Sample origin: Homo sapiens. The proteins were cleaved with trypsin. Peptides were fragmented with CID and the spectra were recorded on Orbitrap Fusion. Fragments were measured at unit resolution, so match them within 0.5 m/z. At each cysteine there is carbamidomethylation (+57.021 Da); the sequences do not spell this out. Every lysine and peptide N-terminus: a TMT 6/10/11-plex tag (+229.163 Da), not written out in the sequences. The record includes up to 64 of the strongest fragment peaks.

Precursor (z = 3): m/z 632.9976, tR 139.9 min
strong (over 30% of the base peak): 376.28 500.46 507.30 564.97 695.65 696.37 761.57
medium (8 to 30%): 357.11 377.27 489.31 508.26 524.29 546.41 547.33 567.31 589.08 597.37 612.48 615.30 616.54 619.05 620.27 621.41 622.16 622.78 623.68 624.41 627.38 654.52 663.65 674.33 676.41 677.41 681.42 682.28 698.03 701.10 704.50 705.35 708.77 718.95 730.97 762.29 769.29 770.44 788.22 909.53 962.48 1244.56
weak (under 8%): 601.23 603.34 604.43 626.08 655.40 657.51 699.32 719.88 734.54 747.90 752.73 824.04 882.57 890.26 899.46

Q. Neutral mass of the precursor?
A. First m/z − 1.00728, then × 3: 1895.971 Da.

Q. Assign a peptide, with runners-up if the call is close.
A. EDLGAGNLEDFMK
ID confidence: very high

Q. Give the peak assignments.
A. 376.28 [y1]; 761.57 [b12++]; 500.46 [b8++]; 507.30 [y2]; 695.65 [b11++]; 564.97 [b9++]; 622.78 [b10++]; 377.27 [y1 M+1]; 489.31 [y2-H2O]; 508.26 [y2 M+1]; 769.29 [y4]; 654.52 [y3]